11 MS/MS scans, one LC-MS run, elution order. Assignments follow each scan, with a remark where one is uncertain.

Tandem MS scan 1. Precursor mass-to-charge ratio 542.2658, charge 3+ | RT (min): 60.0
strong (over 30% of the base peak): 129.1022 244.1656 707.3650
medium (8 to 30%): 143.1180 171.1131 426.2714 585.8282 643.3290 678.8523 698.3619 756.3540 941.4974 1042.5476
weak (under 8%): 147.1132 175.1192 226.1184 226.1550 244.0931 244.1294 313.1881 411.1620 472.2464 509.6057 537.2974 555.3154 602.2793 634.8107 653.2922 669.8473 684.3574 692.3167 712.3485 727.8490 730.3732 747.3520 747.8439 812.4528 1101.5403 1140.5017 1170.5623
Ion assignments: y13-H3PO4++ (707.3650) | y1-H2O+ (129.1022) | y2+ (244.1656) | y13++ (756.3540) | b2+ (171.1131) | y12-H3PO4++ (678.8523) | y10-H3PO4++ (585.8282) | y9-H3PO4+ (1042.5476) | y11-H3PO4++ (643.3290) | y8-H3PO4+ (941.4974) | y4-H3PO4+ (426.2714) | a2+ (143.1180) | y2-H2O+ (226.1550) | y1+ (147.1132) | int DK (244.1294) | y6-H3PO4+ (684.3574) | y5-H3PO4+ (555.3154) | y3-H3PO4+ (313.1881) | y13-H2O++ (747.3520) | y12++ (727.8490) | parent-H3PO4+++ (509.6057) | b10+ (1101.5403) | y7-H3PO4+ (812.4528) | y3+ (411.1620) | y11++ (692.3167) | y10++ (634.8107) | int GAD (244.0931) | y5+ (653.2922) | y13-NH3++ (747.8439)
Rank 1: IGADKTEKEEIS(ph)PK (0.99)

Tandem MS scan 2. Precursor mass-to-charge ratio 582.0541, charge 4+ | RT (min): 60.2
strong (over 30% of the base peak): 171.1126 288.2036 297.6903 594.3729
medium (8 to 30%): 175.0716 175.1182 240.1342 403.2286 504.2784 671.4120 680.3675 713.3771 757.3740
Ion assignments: y5+ (594.3729) | y5++ (297.6903) | b2+ (171.1126) | y1+ (175.1182) | y12-H3PO4++ (671.4120) | b7+ (757.3740)
Rank 1: AVEEKAEEPVKRPST(ph)PPKPR (0.65) or AVEEKAEEPVKRPS(ph)TPPKPR (0.25)
Positional isomers that this scan does not fully resolve.

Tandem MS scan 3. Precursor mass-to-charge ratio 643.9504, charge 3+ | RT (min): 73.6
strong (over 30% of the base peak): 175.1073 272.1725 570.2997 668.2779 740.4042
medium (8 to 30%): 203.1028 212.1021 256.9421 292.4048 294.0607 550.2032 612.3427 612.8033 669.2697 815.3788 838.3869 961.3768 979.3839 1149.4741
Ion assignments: y2+ (272.1725) | y7-H3PO4+ (740.4042) | y5-H3PO4+ (570.2997) | y5+ (668.2779) | a2+ (175.1073) | b8+ (979.3839) | b10+ (1149.4741) | y14-H3PO4++ (815.3788) | b2+ (203.1028) | y4-NH3+ (550.2032) | b8-H2O+ (961.3768) | y7+ (838.3869)
Rank 1: TTC(cam)DREESLGLTQS(ph)PR (0.90)

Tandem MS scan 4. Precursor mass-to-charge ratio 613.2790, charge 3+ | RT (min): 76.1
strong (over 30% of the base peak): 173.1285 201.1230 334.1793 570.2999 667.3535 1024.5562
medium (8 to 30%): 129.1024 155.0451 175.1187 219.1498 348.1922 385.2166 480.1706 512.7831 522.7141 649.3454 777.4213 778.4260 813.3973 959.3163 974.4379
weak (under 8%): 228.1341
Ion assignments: y7+ (667.3535) | y7++ (334.1793) | y6+ (570.2999) | y1-H2O+ (129.1024) | y7-H2O+ (649.3454) | b9-H3PO4+ (974.4379) | b8+ (959.3163) | y3+ (385.2166) | b2-NH3+ (155.0451) | b8++ (480.1706)
Rank 1: GNS(ph)SFDRDIVPGGAHTK (0.50) or GNSS(ph)FDRDIVPGGAHTK (0.40)
Positional isomers that this scan does not fully resolve.

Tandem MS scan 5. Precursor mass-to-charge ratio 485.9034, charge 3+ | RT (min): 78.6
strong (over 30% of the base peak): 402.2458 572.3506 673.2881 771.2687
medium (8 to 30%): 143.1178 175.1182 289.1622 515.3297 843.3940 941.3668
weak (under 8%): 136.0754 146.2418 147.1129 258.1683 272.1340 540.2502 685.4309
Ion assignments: y5+ (572.3506) | y3+ (402.2458) | b7-H3PO4+ (673.2881) | b7+ (771.2687) | y4+ (515.3297) | b9+ (941.3668) | y2+ (289.1622) | y1+ (175.1182) | b9-H3PO4+ (843.3940) | y6+ (685.4309) | y4++ (258.1683) | y2-NH3+ (272.1340)
Rank 1: RSSS(ph)ASDLGIINR (0.35) or RSS(ph)SASDLGIINR (0.25) or RS(ph)SSASDLGIINR (0.25) or RSSSAS(ph)DLGIINR (0.10)
Positional isomers that this scan does not fully resolve.

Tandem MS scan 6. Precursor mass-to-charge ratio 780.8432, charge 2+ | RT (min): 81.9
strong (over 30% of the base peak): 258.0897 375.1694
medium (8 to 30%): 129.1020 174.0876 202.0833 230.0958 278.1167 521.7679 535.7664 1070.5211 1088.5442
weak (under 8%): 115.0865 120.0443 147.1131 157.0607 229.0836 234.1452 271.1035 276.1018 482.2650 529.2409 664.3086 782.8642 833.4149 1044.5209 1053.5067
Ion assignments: y3+ (375.1694) | y2+ (278.1167) | b10-H3PO4+ (1088.5442) | b7+ (833.4149) | y5-H3PO4+ (529.2409)
Rank 1: KYGINQETT(ph)APC(cam)V (0.60) or KYGINQET(ph)TAPC(cam)V (0.25)
Positional isomers that this scan does not fully resolve.

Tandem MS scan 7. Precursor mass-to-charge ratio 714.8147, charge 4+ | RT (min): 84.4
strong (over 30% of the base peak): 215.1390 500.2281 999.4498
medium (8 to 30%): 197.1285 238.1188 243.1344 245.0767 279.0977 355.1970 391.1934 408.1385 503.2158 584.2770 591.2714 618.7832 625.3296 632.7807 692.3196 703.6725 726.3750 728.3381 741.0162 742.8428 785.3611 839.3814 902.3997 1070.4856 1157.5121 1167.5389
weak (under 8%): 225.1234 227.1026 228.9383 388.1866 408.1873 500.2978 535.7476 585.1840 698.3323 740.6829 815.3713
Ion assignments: y9++ (500.2281) | y9+ (999.4498) | a2+ (215.1390) | int YD (279.0977) | b2+ (243.1344) | y13-H3PO4++ (692.3196) | y11++ (584.2770) | y12-H3PO4++ (618.7832) | y5+ (591.2714) | int PEK (355.1970) | int YDE (408.1385) | int PEKGNV (625.3296) | int DE (245.0767) | y14-H3PO4++ (742.8428) | y6+ (728.3381) | b4-H2O+ (503.2158) | y10+ (1070.4856) | y3+ (391.1934) | b10-H2O+ (1157.5121) | y8+ (902.3997) | y11+ (1167.5389) | y7+ (815.3713) | b2-H2O+ (225.1234) | b3-H2O+ (388.1866) | y7++ (408.1873) | y10++ (535.7476) | int EP (227.1026)
Rank 1: ELYDEPEKGNVTFS(ph)PAPSSHAESER (0.99)

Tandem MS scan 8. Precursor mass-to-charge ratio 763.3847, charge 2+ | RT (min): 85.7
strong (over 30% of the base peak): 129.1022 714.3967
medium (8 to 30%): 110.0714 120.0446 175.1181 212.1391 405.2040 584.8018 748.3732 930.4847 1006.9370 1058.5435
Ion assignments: parent-H3PO4++ (714.3967) | y1+ (175.1181) | y8-H3PO4+ (930.4847) | y9-H3PO4+ (1058.5435) | y6+ (748.3732) | y3+ (405.2040)
Rank 1: KLQQS(ph)LTELTER (0.75) or KLQQSLT(ph)ELTER (0.10) or none of these (0.15)
Positional isomers that this scan does not fully resolve.

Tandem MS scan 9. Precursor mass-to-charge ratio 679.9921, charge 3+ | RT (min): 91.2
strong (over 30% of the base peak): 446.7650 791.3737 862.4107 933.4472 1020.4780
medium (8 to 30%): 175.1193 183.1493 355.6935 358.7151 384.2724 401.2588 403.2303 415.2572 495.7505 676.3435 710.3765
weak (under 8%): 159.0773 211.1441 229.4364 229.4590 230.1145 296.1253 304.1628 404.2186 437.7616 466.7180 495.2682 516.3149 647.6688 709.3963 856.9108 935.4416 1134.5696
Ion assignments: y9+ (1020.4780) | y6+ (791.3737) | y7+ (862.4107) | y8+ (933.4472) | b6-H3PO4+ (710.3765) | y5+ (676.3435) | y1+ (175.1193) | y3+ (403.2303) | b3+ (384.2724) | b6-H3PO4++ (355.6935) | y4+ (516.3149) | int SA (159.0773) | b7-H3PO4++ (404.2186) | y2+ (304.1628) | y15-H3PO4++ (856.9108) | b2-NH3+ (211.1441) | int SAA (230.1145)
Rank 1: VKRPC(cam)S(ph)PISAADC(cam)LVER (0.99)

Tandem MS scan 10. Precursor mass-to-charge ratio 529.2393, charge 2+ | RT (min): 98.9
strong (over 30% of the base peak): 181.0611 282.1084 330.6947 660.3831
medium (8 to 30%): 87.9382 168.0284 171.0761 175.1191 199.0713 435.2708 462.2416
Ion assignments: y5+ (660.3831) | y5++ (330.6947) | b2-H2O+ (199.0713) | y1+ (175.1191) | y3+ (435.2708)
Rank 1: (ac)-SST(ph)PQFLR (0.35) or (ac)-SS(ph)TPQFLR (0.30) or (ac)-S(ph)STPQFLR (0.25)
Positional isomers that this scan does not fully resolve.

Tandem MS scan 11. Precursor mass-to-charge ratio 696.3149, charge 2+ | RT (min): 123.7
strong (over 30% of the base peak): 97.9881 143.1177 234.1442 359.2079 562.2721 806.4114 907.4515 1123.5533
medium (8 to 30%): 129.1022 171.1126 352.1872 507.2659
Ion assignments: a2+ (143.1177) | y2+ (234.1442) | y8+ (806.4114) | y11-H3PO4++ (562.2721) | y9+ (907.4515) | y11-H3PO4+ (1123.5533) | y1-H2O+ (129.1022) | b2+ (171.1126) | y5+ (507.2659)
Rank 1: AVS(ph)FTDLAAAMSK (0.90)

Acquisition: In terms of species, the sample is from Caenorhabditis elegans. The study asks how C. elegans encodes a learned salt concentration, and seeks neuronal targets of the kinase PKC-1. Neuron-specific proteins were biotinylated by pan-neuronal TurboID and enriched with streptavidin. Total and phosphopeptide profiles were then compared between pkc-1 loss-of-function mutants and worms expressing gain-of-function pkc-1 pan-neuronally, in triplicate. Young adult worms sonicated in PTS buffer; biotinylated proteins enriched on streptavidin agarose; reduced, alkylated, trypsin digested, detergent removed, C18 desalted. Sample details: material: whole animals, neuronal proteins labelled by TurboID; genotype: pan-neuronal pkc-1(A160E) gain of function; pan-neuronal TurboID; time: young adult; extract: streptavidin-enriched proteins, phosphopeptides. Cleavage enzyme: trypsin. MS/MS on Q Exactive HF, fragmentation by HCD.